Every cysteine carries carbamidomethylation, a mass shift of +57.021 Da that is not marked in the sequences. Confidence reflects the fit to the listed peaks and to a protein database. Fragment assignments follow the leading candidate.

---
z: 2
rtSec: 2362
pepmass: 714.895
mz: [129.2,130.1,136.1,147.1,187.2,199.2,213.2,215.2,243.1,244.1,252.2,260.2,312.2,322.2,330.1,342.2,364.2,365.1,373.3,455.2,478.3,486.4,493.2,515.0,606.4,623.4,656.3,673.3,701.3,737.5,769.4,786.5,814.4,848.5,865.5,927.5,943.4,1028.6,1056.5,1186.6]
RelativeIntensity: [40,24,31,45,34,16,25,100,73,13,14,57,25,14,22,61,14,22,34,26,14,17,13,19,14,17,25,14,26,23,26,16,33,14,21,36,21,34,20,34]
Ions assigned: 147.1 (y1 +K), 260.2 (y2 +L), 373.3 (y3 +I), 486.4 (y4 +L), 623.4 (y5 +H), 737.5 (y6 +N), 865.5 (y7 +Q), 1028.6 (y8 +Y), 515.0 (y8^2), 1186.6 (y10 +SA), 243.1 (b2 +LE), 330.1 (b3 +S), 943.4 (b8), 1056.5 (b9 +L), 129.2 (y1-18), 606.4 (y5-17), 848.5 (y7-17), 312.2 (b3-18), 215.2 (a2), 136.1 (immonium Y)
Suggested sequence: LESAYQNHLILK
P(correct): 99%
Chemical formula: C65H105N17O19 | Share of listed intensity explained: 59% | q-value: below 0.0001 | Source protein: Anoctamin-10 (ANO10, Q9NW15) | Protein's organism: Homo sapiens | Observed mass: 1427.775 Da

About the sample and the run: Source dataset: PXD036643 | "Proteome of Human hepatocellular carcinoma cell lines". Sample source (organism): Homo sapiens. Proteomic profiling of nine commonly used hepatocellular carcinoma cell lines, with each cell line's digest fractionated by high-pH reversed-phase chromatography into six fractions and analysed by data-dependent LC-MS/MS. The aim is a proteome overview of the cell lines and a spectral library for DIA quantification. The runs here are the six fractions of one replicate of the HCCLM3 cell line. Conditions of this sample: run type: fraction series; strain: HCCLM3; material: cultured cells; health: hepatocellular carcinoma; medium: DMEM with 10% fetal bovine serum; extract: whole-cell lysate tryptic peptides, high-pH reversed-phase fractionated; fraction: 4. The digesting enzyme was trypsin. Note that the data were acquired on Q Exactive HF with HCD fragmentation. The fragment scans are low resolution (about ±0.5 m/z).